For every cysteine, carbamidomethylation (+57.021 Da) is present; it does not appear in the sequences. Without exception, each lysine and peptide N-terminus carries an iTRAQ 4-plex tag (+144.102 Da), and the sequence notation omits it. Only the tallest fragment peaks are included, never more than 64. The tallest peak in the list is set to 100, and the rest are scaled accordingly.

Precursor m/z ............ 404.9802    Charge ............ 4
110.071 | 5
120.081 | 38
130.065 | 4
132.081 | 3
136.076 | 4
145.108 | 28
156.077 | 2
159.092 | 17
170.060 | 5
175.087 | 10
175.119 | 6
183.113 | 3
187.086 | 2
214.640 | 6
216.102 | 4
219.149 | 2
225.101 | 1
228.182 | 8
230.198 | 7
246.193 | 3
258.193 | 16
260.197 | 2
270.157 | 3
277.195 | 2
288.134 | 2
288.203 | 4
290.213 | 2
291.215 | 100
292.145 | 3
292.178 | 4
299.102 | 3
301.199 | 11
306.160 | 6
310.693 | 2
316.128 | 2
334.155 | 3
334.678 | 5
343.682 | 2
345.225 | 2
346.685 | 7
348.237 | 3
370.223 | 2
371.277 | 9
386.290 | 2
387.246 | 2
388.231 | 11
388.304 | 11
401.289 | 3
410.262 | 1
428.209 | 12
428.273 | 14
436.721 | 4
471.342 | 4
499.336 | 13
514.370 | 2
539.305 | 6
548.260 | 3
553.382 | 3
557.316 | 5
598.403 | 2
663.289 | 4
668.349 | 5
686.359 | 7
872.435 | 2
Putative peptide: ILQVFWEEHK (confidence 99%)
Modifications: only the fixed ones
Calculated mass: 1615.8966 Da
Precursor error: -3.0 ppm
Matched intensity: 69%
Bonds covered: 9 of 9
Protein match: Protein chibby homolog 2 (Cby2, Q32MG2)
Location: 194-203
Protein's organism: Mus musculus
Order not fixed by the main ion series: none
Annotated peaks:
- 110.071: imm H
- 120.081: imm F
- 145.108: tag ion
- 159.092: imm W
- 214.640: y2²⁺
- 230.198: a1
- 258.193: b1
- 270.157: y3-H2O²⁺
- 288.134: internal WE-CO
- 291.215: y1
- 306.160: internal FW-CO
- 316.128: internal WE
- 334.155: internal FW
- 334.678: y4-H2O²⁺
- 343.682: y4²⁺
- 371.277: b2
- 410.262: y2-H2O
- 428.209: y5-NH3²⁺
- 428.273: y2
- 436.721: y5²⁺
- 471.342: a3
- 499.336: b3
- 539.305: y3-H2O
- 557.316: y3
- 598.403: b4
- 668.349: y4-H2O
- 686.359: y4
- 872.435: y5

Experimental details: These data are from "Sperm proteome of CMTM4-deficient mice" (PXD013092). The specimen is from Mus musculus. Sample conditions: material: sperm; itraq mix: Cmtm4 knockout and wild type. Proteins were digested with trypsin. The instrument in this experiment was Q Exactive.